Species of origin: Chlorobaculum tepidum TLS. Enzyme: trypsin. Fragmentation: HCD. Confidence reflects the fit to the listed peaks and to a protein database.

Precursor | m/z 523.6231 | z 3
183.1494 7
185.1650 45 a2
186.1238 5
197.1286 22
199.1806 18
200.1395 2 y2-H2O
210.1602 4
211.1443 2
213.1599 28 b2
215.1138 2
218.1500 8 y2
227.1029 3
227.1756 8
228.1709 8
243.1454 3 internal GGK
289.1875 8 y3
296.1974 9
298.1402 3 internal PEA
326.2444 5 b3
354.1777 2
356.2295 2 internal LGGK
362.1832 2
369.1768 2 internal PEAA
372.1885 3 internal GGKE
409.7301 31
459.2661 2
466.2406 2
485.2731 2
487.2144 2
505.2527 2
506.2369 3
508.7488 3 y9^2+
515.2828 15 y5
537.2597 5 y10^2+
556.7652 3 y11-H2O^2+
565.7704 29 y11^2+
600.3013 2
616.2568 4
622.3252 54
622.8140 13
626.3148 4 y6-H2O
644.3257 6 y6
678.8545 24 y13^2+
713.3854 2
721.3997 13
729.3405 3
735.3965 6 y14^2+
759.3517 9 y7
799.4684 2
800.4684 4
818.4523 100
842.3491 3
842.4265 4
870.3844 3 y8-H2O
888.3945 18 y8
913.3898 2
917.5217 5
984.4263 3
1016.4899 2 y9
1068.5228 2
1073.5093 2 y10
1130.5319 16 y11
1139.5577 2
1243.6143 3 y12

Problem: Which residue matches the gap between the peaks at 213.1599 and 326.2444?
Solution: The interval measures 113.0845 and matches leucine or isoleucine (L/I), residue mass 113.0841.

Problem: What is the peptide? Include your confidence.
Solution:
1. VLLLGGKEDEPEAAK (confident, 99%)

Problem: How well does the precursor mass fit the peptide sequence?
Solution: We calculate m/z 523.6225, so the error is +1.1 ppm.

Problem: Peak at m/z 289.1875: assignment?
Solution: The peak at m/z 289.1875 is assigned to y3, which represents the last 3 residues (AAK), charge 1+.

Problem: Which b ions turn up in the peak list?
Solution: b2 and b3.